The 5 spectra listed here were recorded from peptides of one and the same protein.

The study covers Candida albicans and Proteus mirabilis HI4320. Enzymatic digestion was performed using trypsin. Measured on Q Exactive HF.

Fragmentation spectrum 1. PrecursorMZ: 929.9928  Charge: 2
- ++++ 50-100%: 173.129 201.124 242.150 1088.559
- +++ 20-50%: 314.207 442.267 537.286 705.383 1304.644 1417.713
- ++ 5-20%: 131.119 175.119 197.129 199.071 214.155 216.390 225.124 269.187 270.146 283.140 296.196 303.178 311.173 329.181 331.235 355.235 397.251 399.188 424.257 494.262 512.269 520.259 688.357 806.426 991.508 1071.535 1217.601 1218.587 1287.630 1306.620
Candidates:
  SLLQISEPGQTPAPHQR | very strong
Interpreted peaks: y1 (175.119) | y2 (303.178) | y4 (537.286) | y6 (705.383) | y7 (806.426) | y9 (991.508) | y10 (1088.559) | y11 (1217.601) | y12 (1304.644) | y13 (1417.713) | b2 (201.124) | b3 (314.207) | b4 (442.267) | y4-NH3 (520.259) | y6-NH3 (688.357) | y10-NH3 (1071.535) | b3-H2O (296.196) | b4-H2O (424.257) | a2 (173.129) | internal LQ-CO (214.155) | internal LQ (242.150) | internal TPA (270.146) | internal PGQ (283.140) | internal QIS-H2O (311.173) | internal QIS (329.181) | internal LLQ (355.235)

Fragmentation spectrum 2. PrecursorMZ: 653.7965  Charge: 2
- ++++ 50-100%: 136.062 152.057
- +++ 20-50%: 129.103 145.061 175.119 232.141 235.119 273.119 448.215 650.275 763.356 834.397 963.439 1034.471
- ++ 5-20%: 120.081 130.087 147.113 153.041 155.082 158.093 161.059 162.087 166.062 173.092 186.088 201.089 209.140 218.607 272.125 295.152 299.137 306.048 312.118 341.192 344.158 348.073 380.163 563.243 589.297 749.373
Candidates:
  SGQAEALSDSEGR | very strong
Interpreted peaks: y1 (175.119) | y2 (232.141) | y4 (448.215) | y5 (563.243) | y6 (650.275) | y7 (763.356) | y8 (834.397) | y9 (963.439) | y10 (1034.471) | b2 (145.061) | b3 (273.119) | b4 (344.158) | y1-NH3 (158.093) | internal AE-CO (173.092) | internal GQ (186.088) | internal AE (201.089) | internal AEA (272.125)

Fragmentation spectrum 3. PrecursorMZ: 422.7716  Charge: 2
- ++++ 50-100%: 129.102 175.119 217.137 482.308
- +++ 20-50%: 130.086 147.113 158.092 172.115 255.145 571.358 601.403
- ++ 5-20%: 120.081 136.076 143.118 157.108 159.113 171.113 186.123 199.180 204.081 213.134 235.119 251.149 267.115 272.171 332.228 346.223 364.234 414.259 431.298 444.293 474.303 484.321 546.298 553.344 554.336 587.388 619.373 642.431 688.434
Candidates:
  RTLLSVR | very strong
Interpreted peaks: y1 (175.119) | y4 (474.303) | y5 (587.388) | y6 (688.434) | b4 (484.321) | b5 (571.358) | y1-H2O (157.108) | y1-NH3 (158.092) | b5-H2O (553.344) | parent-NH3++ (414.259)

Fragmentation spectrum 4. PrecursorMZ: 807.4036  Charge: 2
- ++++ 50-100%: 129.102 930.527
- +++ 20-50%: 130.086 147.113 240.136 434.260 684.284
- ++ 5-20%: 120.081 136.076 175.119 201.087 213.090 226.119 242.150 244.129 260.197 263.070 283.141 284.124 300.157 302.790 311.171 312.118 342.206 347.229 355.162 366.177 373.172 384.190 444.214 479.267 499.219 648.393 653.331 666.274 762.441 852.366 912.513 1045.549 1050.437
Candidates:
  (pyro)-QEAEKDPANTISSIK | very strong
Interpreted peaks: y1 (147.113) | y2 (260.197) | y3 (347.229) | y4 (434.260) | y6 (648.393) | y7 (762.441) | y9 (930.527) | y10 (1045.549) | b3 (312.118) | b6 (684.284) | b8 (852.366) | y1-H2O (129.102) | y1-NH3 (130.086) | y9-H2O (912.513) | b6-H2O (666.274) | b10-NH3 (1050.437) | a2 (213.090) | a3 (284.124) | internal EA (201.087) | internal KD (244.129) | internal PAN (283.141) | internal EKD-H2O (355.162) | internal EKD (373.172) | internal PANT (384.190)

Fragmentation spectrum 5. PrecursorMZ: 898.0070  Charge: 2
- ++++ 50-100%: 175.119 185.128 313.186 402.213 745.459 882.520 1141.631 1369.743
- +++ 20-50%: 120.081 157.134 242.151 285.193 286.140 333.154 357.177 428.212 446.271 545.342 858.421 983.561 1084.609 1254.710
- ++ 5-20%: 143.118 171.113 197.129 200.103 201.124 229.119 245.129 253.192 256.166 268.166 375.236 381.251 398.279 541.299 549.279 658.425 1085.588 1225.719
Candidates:
  LAAGIDLGTTHSLVATVR | very strong
Interpreted peaks: y1 (175.119) | y3 (375.236) | y4 (446.271) | y5 (545.342) | y6 (658.425) | y7 (745.459) | y8 (882.520) | y9 (983.561) | y10 (1084.609) | y11 (1141.631) | y12 (1254.710) | y13 (1369.743) | b2 (185.128) | b3 (256.166) | b4 (313.186) | b6 (541.299) | a2 (157.134) | a4 (285.193) | internal GI-CO (143.118) | internal GI (171.113) | internal AAG (200.103) | internal SL (201.124) | internal ID (229.119) | internal AGI (242.151) | internal GID (286.140) | internal AGID (357.177)

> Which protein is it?
Chaperone protein HscA (hscA, B4EZU4, Proteus mirabilis).

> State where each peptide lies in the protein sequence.
SLLQISEPGQTPAPHQR (2-18), LAAGIDLGTTHSLVATVR (20-37), SGQAEALSDSEGR (38-50), QEAEKDPANTISSIK (72-86), RTLLSVR (310-316).

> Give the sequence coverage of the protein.
70 of 616 residues; coverage 11%.